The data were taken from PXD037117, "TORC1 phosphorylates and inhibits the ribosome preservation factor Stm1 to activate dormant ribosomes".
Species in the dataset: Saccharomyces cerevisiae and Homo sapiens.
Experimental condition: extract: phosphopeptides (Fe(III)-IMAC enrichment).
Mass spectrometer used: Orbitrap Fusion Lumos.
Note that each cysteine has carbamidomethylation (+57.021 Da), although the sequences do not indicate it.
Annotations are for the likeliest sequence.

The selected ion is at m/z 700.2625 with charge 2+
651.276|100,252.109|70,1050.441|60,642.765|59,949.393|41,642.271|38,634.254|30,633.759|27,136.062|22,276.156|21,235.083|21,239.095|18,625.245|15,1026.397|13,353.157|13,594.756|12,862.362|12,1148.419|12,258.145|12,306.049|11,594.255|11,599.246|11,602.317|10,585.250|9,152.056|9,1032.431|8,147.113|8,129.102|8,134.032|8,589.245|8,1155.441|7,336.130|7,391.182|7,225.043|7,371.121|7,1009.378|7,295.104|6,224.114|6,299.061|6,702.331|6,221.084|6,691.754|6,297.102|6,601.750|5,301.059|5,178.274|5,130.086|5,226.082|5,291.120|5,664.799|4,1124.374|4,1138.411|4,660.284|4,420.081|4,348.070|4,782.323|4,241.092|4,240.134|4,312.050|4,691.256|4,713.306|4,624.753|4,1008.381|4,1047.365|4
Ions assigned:
- 147.113: y1 +K
- 276.156: y2 +E
- 391.182: y3 +D
- 1047.365: y8
- 1148.419: y9 +T
- 252.109: b2 +NH
- 353.157: b3 +T
- 713.306: b6 +SCI
- 1124.374: b9 +S[Phospho]ED
- 129.102: y1-H2O
- 130.086: y1-NH3
- 258.145: y2-H2O
- 589.245: y5-H3PO4
- 702.331: y6-H3PO4
- 862.362: y7-H3PO4
- 949.393: y8-H3PO4
- 1050.441: y9-H3PO4
- 594.255: y10-H3PO4^2
- 235.083: b2-NH3
- 336.130: b3-NH3
- 782.323: b7-H3PO4
- 1026.397: b9-H3PO4
- 1155.441: b10-H3PO4
- 224.114: a2
- 651.276: precursor-H3PO4^2
- 691.256: precursor-H2O^2
- 691.754: precursor-NH3^2
- 594.756: y10-H3PO4^2 M+1
Plausible peptides: {"NHTSCIS[Phospho]EDEK": "99%"}
PTMs: phosphorylation on S7; Molecular formula: C51H83N16O26PS; Precursor mass error: -1.3 ppm; Explained intensity: 56%; Observed mass: 1398.510 Da